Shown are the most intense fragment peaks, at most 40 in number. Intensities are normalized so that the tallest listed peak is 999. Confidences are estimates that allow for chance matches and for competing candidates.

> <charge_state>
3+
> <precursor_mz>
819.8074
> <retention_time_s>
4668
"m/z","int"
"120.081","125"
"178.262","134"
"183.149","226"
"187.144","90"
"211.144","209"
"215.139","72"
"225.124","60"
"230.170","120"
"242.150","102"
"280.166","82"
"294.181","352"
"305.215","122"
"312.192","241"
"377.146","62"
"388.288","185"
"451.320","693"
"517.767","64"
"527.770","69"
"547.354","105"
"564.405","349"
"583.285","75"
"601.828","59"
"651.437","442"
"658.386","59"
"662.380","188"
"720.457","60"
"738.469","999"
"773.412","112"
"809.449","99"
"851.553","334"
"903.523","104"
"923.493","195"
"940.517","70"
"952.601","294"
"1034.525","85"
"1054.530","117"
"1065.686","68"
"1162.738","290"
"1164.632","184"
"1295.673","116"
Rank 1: LQGGK[TMTpro]DFNMPLTISSLK[TMTpro]
Estimated confidence: 0.99
Other possibilities: none
Formula: C98[13C]14H187N23[15N]4O31S
Calculated monoisotopic mass: 2456.3958 Da
Backbone bonds with an ion: 11 of 16
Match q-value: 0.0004
Source protein: PDZ and LIM domain protein 5 (Pdlim5, Q8CI51)
Location: 18-34
Neutral mass: 2456.400 Da
Order not fixed by the main ion series: L1-Q2, G3-D6, F7-N8
Peak labels: 120.08 is imm F, 183.15 is internal PL-CO, 187.14 is internal LT-CO, 211.14 is internal PL, 215.14 is internal LT, 225.12 is b2-NH3, 242.15 is b2, 294.18 is internal PLT-H2O, 305.22 is tag ion, 312.19 is internal PLT, 377.15 is internal DFN, 451.32 is y1, 547.35 is internal GGK[TMTpro], 564.41 is y2, 651.44 is y3, 662.38 is internal GGK[TMTpro]D, 720.46 is y4-H2O, 738.47 is y4, 809.45 is internal K[TMTpro]DFN, 851.55 is y5, 903.52 is b6, 952.60 is y6, 1065.69 is y7, 1162.74 is y8, 1164.63 is b8, 1295.67 is b9

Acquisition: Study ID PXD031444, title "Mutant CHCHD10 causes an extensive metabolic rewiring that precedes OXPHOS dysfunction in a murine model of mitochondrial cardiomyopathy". Biological source: Mus musculus. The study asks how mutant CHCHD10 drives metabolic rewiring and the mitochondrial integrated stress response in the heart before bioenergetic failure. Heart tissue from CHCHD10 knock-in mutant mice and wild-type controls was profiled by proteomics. Sample details: material: heart. Proteolytic enzyme: trypsin. Fragmentation by HCD; spectra measured on Orbitrap Fusion Lumos.